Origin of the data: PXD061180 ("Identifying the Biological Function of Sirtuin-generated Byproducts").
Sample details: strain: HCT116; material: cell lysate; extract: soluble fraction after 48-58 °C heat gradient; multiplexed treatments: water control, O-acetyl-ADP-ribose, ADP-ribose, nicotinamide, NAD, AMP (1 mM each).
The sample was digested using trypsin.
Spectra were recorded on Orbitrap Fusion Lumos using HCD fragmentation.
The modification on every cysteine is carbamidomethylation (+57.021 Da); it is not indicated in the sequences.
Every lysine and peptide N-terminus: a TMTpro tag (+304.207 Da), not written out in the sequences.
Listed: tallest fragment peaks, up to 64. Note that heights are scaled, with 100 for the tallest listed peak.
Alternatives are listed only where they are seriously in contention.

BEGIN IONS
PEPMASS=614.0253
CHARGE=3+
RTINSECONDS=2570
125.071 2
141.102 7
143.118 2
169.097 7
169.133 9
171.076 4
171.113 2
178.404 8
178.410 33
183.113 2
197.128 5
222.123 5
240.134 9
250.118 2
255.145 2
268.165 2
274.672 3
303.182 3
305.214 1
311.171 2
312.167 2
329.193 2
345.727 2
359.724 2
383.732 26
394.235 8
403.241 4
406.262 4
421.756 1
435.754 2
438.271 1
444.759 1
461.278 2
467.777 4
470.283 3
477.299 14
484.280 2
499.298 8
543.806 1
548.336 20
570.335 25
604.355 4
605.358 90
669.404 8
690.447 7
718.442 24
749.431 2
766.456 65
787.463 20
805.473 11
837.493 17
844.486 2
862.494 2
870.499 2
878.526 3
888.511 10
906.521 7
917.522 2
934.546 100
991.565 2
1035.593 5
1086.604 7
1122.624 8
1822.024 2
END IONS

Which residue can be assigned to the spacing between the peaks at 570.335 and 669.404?
Spacing 99.069 -> valine (V), residue mass 99.068.

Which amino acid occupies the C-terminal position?
Arginine, symbol R.

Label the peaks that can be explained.
| m/z | ion |
|---|---|
| 141.102 | int PA-CO |
| 143.118 | int GI-CO |
| 169.097 | int PA |
| 169.133 | int PV-CO |
| 171.113 | int GI |
| 197.128 | int PV |
| 255.145 | y2-NH3 |
| 268.165 | int APV |
| 305.214 | cleaved tag |
| 312.167 | y3-NH3 |
| 329.193 | y3 |
| 383.732 | y8(2+) |
| 406.262 | b1 |
| 438.271 | int PVAGL |
| 467.777 | y10(2+) |
| 477.299 | b2 |
| 499.298 | y5 |
| 548.336 | b3 |
| 570.335 | y6 |
| 605.358 | b4 |
| 669.404 | y7 |
| 690.447 | a5 |
| 718.442 | b5 |
| 749.431 | y8-NH3 |
| 766.456 | y8 |
| 787.463 | b6-H2O |
| 805.473 | b6 |
| 837.493 | y9 |
| 878.526 | a7 |
| 888.511 | b7-H2O |
| 906.521 | b7 |
| 917.522 | y10-NH3 |
| 934.546 | y10 |
| 1035.593 | y11 |
| 1122.624 | y12 |

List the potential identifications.
TAAGISTPAPVAGLGPR (very strong, 99%)

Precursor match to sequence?
Referenced to the computed m/z of 614.0252, the error is +0.1 ppm.